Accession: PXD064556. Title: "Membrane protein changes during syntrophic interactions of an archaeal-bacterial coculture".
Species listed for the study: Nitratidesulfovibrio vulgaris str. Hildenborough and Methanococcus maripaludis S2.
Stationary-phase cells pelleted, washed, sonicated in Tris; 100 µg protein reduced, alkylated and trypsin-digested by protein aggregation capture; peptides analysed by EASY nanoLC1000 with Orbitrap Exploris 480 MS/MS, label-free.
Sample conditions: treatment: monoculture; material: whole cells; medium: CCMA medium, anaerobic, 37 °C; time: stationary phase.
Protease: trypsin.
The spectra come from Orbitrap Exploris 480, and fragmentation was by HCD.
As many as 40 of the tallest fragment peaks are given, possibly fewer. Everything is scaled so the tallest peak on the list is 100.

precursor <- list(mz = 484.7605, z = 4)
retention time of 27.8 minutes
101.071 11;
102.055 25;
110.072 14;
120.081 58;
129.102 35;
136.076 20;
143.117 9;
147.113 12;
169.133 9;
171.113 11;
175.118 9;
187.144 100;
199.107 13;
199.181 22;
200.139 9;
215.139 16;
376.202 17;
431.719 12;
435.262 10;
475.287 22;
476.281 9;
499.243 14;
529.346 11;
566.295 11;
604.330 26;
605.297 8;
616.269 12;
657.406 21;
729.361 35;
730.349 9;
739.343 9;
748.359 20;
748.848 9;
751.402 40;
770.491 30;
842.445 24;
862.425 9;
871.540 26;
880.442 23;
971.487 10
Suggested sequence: TLLIHSDYLEFEAKEK
Assignment confidence: 90%
Modified residues: none
Calculated mass: 1934.9989 Da
Precursor error: +7.2 ppm
Bond coverage: 7 of 15
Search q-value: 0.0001
Organism: Methanococcus maripaludis
Measured neutral mass: 1935.013 Da
Assigned peaks: [(187.144, "a2"), (120.081, "imm(F)"), (751.402, "y6"), (129.102, "y1-H2O"), (604.330, "y5"), (102.055, "imm(E)"), (880.442, "y7"), (475.287, "y4"), (136.076, "imm(Y)"), (748.359, "y12 2+"), (376.202, "y6 2+"), (215.139, "b2"), (110.072, "imm(H)"), (499.243, "y12 3+"), (431.719, "y7-H2O 2+"), (147.113, "y1"), (862.425, "y7-H2O"), (200.139, "int AK")]